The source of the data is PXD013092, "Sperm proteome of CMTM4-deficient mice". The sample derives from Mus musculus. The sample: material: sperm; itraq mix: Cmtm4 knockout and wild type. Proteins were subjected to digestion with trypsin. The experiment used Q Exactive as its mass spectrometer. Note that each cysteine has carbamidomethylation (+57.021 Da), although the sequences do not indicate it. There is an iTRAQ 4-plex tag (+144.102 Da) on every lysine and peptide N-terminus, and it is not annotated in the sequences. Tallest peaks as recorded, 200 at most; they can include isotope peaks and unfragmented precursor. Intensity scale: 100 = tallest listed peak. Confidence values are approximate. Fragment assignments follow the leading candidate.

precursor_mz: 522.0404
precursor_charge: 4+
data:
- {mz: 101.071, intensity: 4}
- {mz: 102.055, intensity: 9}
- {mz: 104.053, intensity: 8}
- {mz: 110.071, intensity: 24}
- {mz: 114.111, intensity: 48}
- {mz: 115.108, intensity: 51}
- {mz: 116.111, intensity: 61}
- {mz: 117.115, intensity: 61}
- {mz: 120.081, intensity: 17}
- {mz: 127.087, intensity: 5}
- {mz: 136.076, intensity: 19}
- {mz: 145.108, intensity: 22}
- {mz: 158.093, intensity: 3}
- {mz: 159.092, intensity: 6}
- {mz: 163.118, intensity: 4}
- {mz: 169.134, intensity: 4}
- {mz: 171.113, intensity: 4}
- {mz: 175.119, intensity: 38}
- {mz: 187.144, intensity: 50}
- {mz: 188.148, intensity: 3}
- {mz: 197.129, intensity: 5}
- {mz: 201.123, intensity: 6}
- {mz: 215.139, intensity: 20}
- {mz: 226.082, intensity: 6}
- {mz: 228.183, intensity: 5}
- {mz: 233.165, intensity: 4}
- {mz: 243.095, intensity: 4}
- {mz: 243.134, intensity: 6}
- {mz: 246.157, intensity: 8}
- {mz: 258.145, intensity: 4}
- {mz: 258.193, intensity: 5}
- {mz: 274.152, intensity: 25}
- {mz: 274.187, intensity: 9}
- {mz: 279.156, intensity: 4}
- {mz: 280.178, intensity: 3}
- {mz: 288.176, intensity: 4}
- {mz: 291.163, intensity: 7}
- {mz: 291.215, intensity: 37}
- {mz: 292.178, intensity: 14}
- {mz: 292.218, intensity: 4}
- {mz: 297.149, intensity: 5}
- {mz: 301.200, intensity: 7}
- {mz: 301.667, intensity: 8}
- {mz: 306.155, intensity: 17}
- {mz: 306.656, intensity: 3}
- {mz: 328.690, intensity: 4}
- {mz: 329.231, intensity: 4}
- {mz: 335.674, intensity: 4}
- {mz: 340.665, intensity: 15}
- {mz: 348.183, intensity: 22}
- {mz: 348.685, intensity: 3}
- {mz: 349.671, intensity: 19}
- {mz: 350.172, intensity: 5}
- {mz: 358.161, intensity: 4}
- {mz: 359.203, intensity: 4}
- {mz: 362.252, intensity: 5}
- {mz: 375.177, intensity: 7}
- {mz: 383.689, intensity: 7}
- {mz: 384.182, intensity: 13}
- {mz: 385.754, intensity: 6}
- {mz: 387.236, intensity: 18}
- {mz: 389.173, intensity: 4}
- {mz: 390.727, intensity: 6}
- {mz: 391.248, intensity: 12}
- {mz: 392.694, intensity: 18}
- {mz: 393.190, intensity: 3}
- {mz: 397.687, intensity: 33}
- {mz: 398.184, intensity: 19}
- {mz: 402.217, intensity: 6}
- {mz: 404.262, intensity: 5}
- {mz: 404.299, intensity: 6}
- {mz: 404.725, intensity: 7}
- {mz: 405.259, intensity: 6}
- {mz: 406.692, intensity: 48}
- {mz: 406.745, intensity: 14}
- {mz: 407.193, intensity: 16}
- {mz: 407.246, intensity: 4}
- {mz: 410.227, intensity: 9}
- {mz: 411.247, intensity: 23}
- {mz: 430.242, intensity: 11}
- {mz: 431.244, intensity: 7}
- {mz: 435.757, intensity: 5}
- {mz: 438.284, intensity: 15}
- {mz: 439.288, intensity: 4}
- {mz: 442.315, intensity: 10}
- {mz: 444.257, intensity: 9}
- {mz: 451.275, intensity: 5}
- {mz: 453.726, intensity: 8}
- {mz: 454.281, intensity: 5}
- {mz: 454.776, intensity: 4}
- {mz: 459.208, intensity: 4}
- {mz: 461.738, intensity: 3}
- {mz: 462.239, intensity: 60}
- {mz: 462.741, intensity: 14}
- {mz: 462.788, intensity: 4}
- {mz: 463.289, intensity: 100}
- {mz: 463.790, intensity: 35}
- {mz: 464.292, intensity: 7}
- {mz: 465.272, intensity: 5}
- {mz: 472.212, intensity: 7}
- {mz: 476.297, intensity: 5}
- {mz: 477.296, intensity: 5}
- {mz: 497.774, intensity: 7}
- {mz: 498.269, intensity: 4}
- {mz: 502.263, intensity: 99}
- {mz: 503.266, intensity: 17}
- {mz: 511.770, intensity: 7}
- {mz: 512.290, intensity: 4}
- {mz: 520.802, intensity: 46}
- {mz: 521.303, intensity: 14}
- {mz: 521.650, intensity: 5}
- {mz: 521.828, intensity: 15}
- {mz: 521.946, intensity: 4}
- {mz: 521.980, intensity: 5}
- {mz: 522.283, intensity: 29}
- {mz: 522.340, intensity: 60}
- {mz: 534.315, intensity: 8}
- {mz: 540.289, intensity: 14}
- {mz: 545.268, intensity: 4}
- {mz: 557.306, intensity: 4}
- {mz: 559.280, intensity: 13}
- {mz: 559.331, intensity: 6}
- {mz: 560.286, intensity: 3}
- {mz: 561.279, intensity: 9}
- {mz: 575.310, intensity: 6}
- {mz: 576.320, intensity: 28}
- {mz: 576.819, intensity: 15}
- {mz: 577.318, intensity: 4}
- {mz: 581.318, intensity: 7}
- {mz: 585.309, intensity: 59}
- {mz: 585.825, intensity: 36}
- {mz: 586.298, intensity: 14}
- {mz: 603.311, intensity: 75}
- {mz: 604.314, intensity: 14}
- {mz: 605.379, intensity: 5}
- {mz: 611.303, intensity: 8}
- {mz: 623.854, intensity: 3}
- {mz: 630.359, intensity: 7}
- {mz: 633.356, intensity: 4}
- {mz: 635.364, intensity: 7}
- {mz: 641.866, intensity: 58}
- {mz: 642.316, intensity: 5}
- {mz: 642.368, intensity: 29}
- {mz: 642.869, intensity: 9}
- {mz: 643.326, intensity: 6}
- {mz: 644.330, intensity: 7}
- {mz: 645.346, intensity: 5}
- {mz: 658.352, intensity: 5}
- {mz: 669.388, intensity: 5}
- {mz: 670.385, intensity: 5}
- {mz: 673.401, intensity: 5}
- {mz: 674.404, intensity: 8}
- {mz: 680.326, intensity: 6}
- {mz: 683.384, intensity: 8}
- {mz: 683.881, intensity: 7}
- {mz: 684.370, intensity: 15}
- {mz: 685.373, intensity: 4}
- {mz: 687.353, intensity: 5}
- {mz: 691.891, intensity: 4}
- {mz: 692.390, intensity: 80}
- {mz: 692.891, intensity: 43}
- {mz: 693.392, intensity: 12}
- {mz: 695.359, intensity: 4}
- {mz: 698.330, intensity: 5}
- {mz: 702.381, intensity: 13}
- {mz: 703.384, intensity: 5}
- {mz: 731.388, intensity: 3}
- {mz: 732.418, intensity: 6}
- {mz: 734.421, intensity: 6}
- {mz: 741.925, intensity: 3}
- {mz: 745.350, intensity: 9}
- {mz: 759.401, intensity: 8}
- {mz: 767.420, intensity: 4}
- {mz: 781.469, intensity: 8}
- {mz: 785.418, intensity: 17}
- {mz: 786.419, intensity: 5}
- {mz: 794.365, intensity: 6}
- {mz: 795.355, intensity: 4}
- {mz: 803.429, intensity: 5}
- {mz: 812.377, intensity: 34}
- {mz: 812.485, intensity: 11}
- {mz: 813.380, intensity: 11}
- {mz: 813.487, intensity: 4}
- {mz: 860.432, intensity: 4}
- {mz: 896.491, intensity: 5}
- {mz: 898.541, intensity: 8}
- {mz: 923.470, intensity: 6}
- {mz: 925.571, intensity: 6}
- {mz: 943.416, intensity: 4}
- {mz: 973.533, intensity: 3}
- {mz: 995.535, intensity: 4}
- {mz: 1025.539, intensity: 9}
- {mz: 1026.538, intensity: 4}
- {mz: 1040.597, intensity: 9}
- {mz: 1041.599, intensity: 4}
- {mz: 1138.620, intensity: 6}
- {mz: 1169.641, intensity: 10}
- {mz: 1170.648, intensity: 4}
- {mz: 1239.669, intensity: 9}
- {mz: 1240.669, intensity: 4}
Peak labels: y1+ (175.119), y2+ (274.187), y3+ (411.247), y4+ (540.289), y5+ (812.485), y5++ (406.745), y6+ (925.571), y6++ (463.289), y7+ (1040.597), y8+ (1169.641), y9++ (641.866), y10++ (692.390), y11++ (741.925), b1+ (274.152), b2+ (387.236), b3+ (502.263), b4+ (603.311), b5+ (702.381), b6+ (803.429), y1-NH3+ (158.093), y6-H2O++ (454.281), y6-NH3++ (454.776), y7-NH3++ (512.290), y8-H2O++ (576.320), y9-NH3++ (633.356), y10-H2O++ (683.384), b5-H2O+ (684.370), b6-H2O+ (785.418), a1+ (246.157), internal TL-CO (187.144), internal TL-H2O (197.129), internal TV (201.123), internal TL (215.139), internal LE (243.134), internal LED (358.161), internal TLED (459.208), internal EDIK (630.359), imm(E) (102.055), imm(H) (110.071), tag ion (145.108), reporter (114.111), reporter (115.108), reporter (116.111), reporter (117.115), internal TL-CO 13C (188.148), y5++ 13C (407.246), y6++ 13C (463.790), y6++ 13C2 (464.292), b3+ 13C (503.266), y8-H2O++ 13C (576.819), y8-H2O++ 13C2 (577.318), b4+ 13C (604.314), y9++ 13C (642.368), y9++ 13C2 (642.869), y10-H2O++ 13C (683.881), b5-H2O+ 13C (685.373), y10++ 13C (692.891), y10++ 13C2 (693.392), b5+ 13C (703.384), b6-H2O+ 13C (786.419), y5+ 13C (813.487), y7+ 13C (1041.599), y8+ 13C (1170.648)
Top hit: ELDTVTLEDIKEHVR
Reliability: almost certain, 99%
Mods: only the fixed ones; Formula: C85[13C]6H153N23[15N]2O30; Error: -1.5 ppm; Share of listed intensity explained: 50%; Cleavages seen: 14 of 14; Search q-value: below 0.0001; Protein match: 26S proteasome non-ATPase regulatory subunit 3 (Psmd3, P14685); Position in protein: 62-76; Taxon: Mus musculus; Neutral mass: 2084.132 Da; Order taken from the database: none